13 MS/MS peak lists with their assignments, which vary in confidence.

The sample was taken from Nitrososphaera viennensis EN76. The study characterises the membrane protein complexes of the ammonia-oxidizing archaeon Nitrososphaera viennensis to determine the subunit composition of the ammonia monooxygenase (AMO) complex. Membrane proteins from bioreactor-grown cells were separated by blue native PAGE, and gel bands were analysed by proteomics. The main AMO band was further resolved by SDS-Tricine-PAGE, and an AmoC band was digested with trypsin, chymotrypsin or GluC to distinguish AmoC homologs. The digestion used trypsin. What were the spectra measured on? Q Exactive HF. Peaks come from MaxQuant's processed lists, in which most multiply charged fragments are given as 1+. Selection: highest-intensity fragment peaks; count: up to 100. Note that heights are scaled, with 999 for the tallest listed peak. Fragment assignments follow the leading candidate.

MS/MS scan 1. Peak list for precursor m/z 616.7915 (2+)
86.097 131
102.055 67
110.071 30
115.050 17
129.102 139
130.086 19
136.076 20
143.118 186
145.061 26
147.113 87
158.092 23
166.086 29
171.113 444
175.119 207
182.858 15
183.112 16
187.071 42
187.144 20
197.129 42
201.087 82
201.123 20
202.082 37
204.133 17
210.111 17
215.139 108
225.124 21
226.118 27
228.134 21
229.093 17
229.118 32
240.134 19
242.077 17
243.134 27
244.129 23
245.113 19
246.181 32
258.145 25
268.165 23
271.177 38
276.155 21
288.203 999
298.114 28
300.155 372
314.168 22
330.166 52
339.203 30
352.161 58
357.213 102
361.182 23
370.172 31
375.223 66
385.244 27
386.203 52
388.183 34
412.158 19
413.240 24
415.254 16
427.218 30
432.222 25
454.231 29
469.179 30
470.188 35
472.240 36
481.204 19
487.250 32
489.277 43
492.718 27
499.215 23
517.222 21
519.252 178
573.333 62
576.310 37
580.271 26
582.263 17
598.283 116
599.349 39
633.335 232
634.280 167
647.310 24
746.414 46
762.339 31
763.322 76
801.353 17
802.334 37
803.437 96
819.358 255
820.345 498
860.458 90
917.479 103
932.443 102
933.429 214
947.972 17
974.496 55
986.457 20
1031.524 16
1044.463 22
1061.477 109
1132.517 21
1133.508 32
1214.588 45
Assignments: 175.119 is y1; 361.182 is y3; 432.222 is y4; 519.252 is y5; 634.280 is y6; 763.322 is y7; 820.345 is y8; 933.429 is y9; 1133.508 is y11; 171.113 is b2; 300.155 is b3; 413.240 is b4; 158.092 is y1-NH3; 802.334 is y8-H2O; 1044.463 is y10-H2O; 143.118 is a2; 385.244 is a4; 86.097 is immonium L/I; 102.055 is immonium E
Sequences that fit:
- VAEIGEN[Deamidated]SAGER	99%
Mods: deamidation on N7
Calculated mass: 1231.5681 Da
Share of listed intensity explained: 38%
Backbone bonds with an ion: 10 of 11
Source protein: Putative signal peptidase I (NVIE_017480, A0A060HR70)
Location: 89-100
Measured neutral mass: 1231.568 Da

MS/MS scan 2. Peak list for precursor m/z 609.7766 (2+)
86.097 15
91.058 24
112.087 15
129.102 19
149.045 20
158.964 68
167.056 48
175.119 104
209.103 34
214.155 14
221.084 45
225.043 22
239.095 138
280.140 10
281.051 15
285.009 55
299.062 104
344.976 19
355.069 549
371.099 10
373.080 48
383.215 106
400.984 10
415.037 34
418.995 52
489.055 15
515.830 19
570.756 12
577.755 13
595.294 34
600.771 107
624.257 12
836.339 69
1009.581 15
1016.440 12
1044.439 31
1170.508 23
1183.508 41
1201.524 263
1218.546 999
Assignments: no ion series assigned
Sequences that fit: not identified
Measured neutral mass: 1217.539 Da

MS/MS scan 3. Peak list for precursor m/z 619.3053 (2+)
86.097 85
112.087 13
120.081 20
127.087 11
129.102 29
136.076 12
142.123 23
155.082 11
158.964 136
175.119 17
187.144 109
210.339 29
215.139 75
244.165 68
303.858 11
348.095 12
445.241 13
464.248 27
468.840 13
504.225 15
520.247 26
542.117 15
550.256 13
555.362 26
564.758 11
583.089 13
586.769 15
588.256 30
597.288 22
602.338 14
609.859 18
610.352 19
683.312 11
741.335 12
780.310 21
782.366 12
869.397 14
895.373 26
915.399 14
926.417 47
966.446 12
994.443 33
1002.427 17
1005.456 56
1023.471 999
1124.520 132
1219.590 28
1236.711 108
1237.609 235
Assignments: 244.165 is y2; 445.241 is y4; 782.366 is y7; 869.397 is y8; 926.417 is y9; 1023.471 is y10; 1124.520 is y11; 215.139 is b2; 994.443 is b10; 129.102 is y1-H2O; 1005.456 is y10-H2O; 187.144 is a2; 966.446 is a10; 1237.609 is precursor; 127.087 is int PG-CO; 155.082 is int PG; 86.097 is immonium L/I
Sequences that fit:
- ITPGSSVESNPK plus a sodium ion in place of a proton (+21.982 Da), site not determined	90%
Source protein: Putative blue (Type1) copper domain-containing protein (NVIE_002600, A0A060HLK5)
Location: 53-64
Measured neutral mass: 1236.596 Da

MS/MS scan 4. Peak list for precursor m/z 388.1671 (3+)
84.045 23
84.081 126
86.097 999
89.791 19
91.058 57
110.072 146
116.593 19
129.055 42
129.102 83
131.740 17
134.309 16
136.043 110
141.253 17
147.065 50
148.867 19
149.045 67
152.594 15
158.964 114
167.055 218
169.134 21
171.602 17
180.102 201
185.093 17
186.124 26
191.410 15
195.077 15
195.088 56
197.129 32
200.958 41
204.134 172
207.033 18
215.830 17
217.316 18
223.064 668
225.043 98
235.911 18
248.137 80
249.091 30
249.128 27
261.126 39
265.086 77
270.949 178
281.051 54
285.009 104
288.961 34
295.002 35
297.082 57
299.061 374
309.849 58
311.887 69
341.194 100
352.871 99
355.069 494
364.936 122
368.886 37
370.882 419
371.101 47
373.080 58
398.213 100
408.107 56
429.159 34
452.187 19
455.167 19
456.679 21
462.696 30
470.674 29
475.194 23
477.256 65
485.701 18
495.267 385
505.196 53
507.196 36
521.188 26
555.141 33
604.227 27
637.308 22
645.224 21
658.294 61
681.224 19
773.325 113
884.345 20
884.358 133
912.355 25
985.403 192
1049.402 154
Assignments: 204.134 is y2; 341.194 is y3; 398.213 is y4; 495.267 is y5; 248.137 is y5^2; 658.294 is y6; 773.325 is y7; 1049.402 is y9; 261.126 is b2; 505.196 is b4; 129.102 is y1-H2O; 186.124 is y2-H2O; 884.358 is y8-H2O; 985.403 is y9-CH4SO; 197.129 is b2-CH4SO; 604.227 is b5-CH4SO; 408.107 is int EDM[Dioxidation]; 455.167 is int M[Dioxidation]PGH; 555.141 is int M[Oxidation]EDM[Dioxidation]; 84.045 is immonium E-H2O; 84.081 is immonium K-NH3; 86.097 is immonium L/I; 110.072 is immonium H
Sequences that fit:
- IM[Oxidation]EDM[Dioxidation]PGHGK	90%
Mods: oxidation on M2 and dioxidation on M5
Calculated mass: 1161.4794 Da
Share of listed intensity explained: 40%
Backbone bonds with an ion: 8 of 9
Source protein: NADH-quinone oxidoreductase subunit M (nuoM, A0A060HPA2)
Location: 108-117
Measured neutral mass: 1161.479 Da

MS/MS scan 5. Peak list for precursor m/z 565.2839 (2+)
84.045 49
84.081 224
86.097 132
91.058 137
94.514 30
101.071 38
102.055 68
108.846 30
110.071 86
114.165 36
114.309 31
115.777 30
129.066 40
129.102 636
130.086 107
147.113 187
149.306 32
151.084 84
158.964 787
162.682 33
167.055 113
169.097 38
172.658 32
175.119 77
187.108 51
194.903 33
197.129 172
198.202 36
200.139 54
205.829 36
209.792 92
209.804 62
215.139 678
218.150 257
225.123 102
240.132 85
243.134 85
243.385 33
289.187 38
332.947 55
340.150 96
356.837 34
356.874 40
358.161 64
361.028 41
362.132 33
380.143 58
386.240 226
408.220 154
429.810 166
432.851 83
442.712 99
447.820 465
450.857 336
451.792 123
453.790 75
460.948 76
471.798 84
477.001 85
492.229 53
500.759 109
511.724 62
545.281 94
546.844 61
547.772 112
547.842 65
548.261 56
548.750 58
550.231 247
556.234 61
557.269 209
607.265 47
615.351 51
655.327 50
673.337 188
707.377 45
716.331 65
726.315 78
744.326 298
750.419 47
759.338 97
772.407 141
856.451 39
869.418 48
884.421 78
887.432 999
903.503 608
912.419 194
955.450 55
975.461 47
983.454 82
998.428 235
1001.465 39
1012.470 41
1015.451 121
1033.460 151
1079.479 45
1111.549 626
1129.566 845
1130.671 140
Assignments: 147.113 is y1; 218.150 is y2; 289.187 is y3; 386.240 is y4; 750.419 is y7; 887.432 is y8; 500.759 is y9^2; 243.134 is b2; 380.143 is b3; 607.265 is b5; 744.326 is b6; 912.419 is b8; 983.454 is b9; 492.229 is b9^2; 129.102 is y1-H2O; 130.086 is y1-NH3; 200.139 is y2-H2O; 869.418 is y8-H2O; 225.123 is b2-H2O; 362.132 is b3-H2O; 726.315 is b6-H2O; 102.055 is a1; 215.139 is a2; 716.331 is a6; 884.421 is a8; 1129.566 is precursor; 240.132 is int PAA; 84.045 is immonium E-H2O; 84.081 is immonium K-NH3; 86.097 is immonium L/I; 101.071 is immonium Q; 110.071 is immonium H
Sequences that fit:
- EIDVQHPAAK plus a sodium ion in place of a proton (+21.982 Da), site not determined	90%
Measured neutral mass: 1128.553 Da

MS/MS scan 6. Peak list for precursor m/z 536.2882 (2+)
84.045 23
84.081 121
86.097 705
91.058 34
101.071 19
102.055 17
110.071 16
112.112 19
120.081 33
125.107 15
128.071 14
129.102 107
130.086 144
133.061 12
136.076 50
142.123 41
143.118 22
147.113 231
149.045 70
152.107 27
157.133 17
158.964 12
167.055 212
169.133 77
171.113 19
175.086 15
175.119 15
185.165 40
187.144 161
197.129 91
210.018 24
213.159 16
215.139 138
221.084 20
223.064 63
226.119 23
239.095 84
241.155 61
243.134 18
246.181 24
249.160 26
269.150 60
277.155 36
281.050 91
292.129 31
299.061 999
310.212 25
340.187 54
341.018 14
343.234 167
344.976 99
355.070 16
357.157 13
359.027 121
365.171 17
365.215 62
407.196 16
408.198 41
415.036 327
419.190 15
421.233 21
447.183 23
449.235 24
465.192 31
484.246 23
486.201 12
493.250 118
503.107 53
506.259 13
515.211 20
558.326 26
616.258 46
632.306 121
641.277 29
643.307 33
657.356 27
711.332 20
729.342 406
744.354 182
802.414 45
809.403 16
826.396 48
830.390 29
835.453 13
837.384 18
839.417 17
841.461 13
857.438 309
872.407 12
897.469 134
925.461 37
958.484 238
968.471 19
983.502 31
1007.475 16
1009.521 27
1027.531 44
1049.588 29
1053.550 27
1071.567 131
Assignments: 147.113 is y1; 246.181 is y2; 343.234 is y3; 643.307 is y5; 744.354 is y6; 857.438 is y7; 958.484 is y8; 215.139 is b2; 729.342 is b6; 826.396 is b7; 925.461 is b8; 129.102 is y1-H2O; 130.086 is y1-NH3; 197.129 is b2-H2O; 310.212 is b3-H2O; 711.332 is b6-H2O; 187.144 is a2; 897.469 is a8; 1071.567 is precursor; 515.211 is int LTYD[Cation:Na]; 84.081 is immonium K-NH3; 86.097 is immonium L/I; 136.076 is immonium Y
Sequences that fit:
- LTLTYDPVK, carrying a sodium ion in place of a proton (+21.982 Da) at an undetermined site	90%
Source protein: ABC uptake transporter, substrate-binding protein (NVIE_024150, A0A060HND3)
Location: 312-320
Measured neutral mass: 1070.562 Da

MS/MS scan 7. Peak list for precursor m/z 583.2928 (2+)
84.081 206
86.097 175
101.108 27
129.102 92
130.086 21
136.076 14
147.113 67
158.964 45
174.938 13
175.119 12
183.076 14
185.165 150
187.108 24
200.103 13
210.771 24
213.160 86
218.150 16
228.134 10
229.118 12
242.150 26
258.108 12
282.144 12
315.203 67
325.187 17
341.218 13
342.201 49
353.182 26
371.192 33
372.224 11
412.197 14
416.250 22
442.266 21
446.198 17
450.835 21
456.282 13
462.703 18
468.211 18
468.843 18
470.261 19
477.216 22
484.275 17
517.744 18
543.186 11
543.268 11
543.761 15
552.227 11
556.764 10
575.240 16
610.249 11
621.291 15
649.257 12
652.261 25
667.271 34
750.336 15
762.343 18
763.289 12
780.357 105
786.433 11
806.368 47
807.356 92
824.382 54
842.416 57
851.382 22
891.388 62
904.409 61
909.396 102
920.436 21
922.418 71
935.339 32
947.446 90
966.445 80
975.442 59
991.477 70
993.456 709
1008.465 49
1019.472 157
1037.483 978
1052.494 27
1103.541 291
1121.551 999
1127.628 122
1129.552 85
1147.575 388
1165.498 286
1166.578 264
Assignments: 147.113 is y1; 218.150 is y2; 315.203 is y3; 416.250 is y4; 824.382 is y8; 477.216 is y9^2; 1052.494 is y10; 213.160 is b2; 342.201 is b3; 750.336 is b7; 851.382 is b8; 1019.472 is b10; 129.102 is y1-H2O; 130.086 is y1-NH3; 806.368 is y8-H2O; 807.356 is y8-NH3; 468.211 is y9-H2O^2; 517.744 is y10-H2O^2; 185.165 is a2; 991.477 is a10; 84.081 is immonium K-NH3; 86.097 is immonium L/I; 101.108 is immonium K
Sequences that fit:
- LVELGAETPAK, carrying a calcium ion in place of two protons (+37.947 Da) at an undetermined site	75%
Measured neutral mass: 1164.571 Da

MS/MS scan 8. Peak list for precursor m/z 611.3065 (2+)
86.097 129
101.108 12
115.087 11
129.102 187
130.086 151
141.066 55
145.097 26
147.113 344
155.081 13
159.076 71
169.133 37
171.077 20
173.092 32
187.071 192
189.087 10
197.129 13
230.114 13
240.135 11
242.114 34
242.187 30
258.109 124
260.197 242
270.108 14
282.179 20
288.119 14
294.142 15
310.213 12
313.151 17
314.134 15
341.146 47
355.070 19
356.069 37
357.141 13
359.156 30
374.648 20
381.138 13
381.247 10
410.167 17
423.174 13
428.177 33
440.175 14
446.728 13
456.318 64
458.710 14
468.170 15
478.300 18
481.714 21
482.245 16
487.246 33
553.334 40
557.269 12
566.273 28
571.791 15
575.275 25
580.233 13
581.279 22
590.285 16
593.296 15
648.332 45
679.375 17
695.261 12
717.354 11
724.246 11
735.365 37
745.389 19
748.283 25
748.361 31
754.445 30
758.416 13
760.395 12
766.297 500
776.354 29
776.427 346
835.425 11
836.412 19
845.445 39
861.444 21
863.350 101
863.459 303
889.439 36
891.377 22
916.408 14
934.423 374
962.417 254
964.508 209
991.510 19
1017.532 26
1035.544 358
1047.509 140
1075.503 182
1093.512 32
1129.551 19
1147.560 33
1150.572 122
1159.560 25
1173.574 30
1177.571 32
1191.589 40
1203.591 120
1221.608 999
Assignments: no ion series assigned
Sequences that fit: unassigned
Measured neutral mass: 1220.598 Da

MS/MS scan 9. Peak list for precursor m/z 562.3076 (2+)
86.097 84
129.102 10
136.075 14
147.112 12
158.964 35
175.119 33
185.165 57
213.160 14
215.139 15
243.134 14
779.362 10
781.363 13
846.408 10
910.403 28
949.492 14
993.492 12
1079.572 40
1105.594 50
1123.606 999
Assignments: 175.119 is y1; 215.139 is b2; 949.492 is b9; 779.362 is y7-NH3; 993.492 is y9-NH3; 1123.606 is precursor; 86.097 is immonium L/I
Sequences that fit:
- ITLNEAVVSR and a sodium ion in place of a proton (+21.982 Da), position not fixed by the fragments	40%
Measured neutral mass: 1122.601 Da

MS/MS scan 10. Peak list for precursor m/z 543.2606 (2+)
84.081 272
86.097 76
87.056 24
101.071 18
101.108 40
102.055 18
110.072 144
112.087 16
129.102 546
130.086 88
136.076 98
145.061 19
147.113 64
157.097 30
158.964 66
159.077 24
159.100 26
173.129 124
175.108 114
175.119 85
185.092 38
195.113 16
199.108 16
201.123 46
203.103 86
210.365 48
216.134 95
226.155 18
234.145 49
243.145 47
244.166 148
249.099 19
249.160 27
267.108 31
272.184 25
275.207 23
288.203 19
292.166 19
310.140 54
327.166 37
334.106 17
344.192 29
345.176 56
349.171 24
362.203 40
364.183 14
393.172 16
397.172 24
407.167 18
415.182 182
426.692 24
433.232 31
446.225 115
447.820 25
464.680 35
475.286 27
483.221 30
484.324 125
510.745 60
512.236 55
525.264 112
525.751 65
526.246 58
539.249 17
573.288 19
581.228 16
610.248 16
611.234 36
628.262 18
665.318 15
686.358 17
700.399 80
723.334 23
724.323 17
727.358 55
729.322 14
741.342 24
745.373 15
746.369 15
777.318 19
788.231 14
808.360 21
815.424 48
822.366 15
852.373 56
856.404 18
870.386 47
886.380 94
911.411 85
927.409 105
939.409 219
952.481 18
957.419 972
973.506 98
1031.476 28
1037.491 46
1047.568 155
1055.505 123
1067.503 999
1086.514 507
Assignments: 147.113 is y1; 362.203 is y4; 475.286 is y5; 628.262 is y6; 741.342 is y7; 870.386 is y8; 216.134 is b2; 345.176 is b3; 611.234 is b5; 724.323 is b6; 939.409 is b9; 129.102 is y1-H2O; 130.086 is y1-NH3; 201.123 is y2-NH3; 344.192 is y4-H2O; 610.248 is y6-H2O; 723.334 is y7-H2O; 852.373 is y8-H2O; 426.692 is y8-H2O^2; 199.108 is b2-NH3; 327.166 is b3-H2O; 397.172 is b7-H2O^2; 911.411 is a9; 84.081 is immonium K-NH3; 86.097 is immonium L/I; 101.108 is immonium K; 102.055 is immonium E
Sequences that fit:
- SKEIDISGAK and a calcium ion in place of two protons (+37.947 Da), position not fixed by the fragments	40%
Measured neutral mass: 1084.507 Da

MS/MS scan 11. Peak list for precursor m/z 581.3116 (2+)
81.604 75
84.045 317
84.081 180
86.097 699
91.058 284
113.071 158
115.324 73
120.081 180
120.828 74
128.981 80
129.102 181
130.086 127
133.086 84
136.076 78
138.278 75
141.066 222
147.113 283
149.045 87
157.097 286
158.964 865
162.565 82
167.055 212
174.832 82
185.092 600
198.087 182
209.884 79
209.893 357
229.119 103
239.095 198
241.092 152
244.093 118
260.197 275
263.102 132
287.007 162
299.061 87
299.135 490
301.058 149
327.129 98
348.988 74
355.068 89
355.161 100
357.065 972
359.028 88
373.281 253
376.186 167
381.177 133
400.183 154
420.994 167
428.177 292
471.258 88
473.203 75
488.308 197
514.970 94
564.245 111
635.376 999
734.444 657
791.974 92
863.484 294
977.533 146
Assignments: 147.113 is y1; 260.197 is y2; 373.281 is y3; 488.308 is y4; 635.376 is y5; 734.444 is y6; 863.484 is y7; 977.533 is y8; 185.092 is b2; 299.135 is b3; 428.177 is b4; 129.102 is y1-H2O; 130.086 is y1-NH3; 157.097 is a2; 400.183 is a4; 229.119 is int EV; 244.093 is int NE; 263.102 is int FD; 376.186 is int EVF; 84.045 is immonium E-H2O; 84.081 is immonium K-NH3; 86.097 is immonium L/I; 120.081 is immonium F
Sequences that fit:
- [Delta:H(2)C(2)]-TGNEVFDLLK	85%
Mods: an acetaldehyde adduct on the N-terminus
Calculated mass: 1160.6077 Da
Share of listed intensity explained: 54%
Backbone bonds with an ion: 8 of 9
Source protein: ABC efflux transporter, ATP-binding protein (NVIE_028580, A0A060HVQ3)
Location: 197-206
Measured neutral mass: 1160.609 Da

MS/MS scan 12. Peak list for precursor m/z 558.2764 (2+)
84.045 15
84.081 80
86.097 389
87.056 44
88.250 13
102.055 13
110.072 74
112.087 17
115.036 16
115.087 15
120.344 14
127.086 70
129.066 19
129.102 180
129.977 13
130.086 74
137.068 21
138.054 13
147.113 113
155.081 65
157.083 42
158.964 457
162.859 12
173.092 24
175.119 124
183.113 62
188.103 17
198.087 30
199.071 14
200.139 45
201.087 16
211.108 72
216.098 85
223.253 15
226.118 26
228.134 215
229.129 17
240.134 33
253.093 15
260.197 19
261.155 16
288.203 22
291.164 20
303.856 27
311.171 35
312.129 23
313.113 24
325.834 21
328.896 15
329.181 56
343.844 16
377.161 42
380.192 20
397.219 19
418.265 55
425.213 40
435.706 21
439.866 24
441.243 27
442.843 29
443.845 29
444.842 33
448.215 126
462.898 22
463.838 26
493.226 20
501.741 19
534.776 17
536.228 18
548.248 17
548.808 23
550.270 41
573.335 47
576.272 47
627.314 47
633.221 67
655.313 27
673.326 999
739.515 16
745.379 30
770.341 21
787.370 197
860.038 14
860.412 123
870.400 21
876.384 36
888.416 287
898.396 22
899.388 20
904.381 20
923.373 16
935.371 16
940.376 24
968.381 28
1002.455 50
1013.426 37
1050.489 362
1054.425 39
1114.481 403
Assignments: 175.119 is y1; 448.215 is y4; 576.272 is y5; 673.326 is y6; 787.370 is y7; 888.416 is y8; 1002.455 is y9; 228.134 is b2; 329.181 is b3; 655.313 is y6-H2O; 770.341 is y7-NH3; 870.400 is y8-H2O; 435.706 is y8-H2O^2; 211.108 is b2-NH3; 311.171 is b3-H2O; 425.213 is b4-H2O; 200.139 is a2; 188.103 is int NT-CO; 198.087 is int NT-H2O; 216.098 is int NT; 226.118 is int PQ; 84.045 is immonium Q-NH3; 86.097 is immonium L/I; 87.056 is immonium N; 112.087 is immonium R-NH3
Sequences that fit:
- LNTNPQGTDR	99%
Mods: none
Calculated mass: 1114.5367 Da
Share of listed intensity explained: 46%
Backbone bonds with an ion: 7 of 9
Source protein: Uncharacterized protein (NVIE_016740, A0A060HS03)
Location: 858-867
Measured neutral mass: 1114.538 Da
Specificity: one end was not made by the enzyme

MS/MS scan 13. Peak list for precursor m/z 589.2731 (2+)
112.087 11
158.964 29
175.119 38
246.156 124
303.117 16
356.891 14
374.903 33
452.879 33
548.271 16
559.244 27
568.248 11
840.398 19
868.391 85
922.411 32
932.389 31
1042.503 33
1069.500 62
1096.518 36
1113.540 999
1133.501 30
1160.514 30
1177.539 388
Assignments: no ion series assigned
Sequences that fit: unknown
Measured neutral mass: 1176.532 Da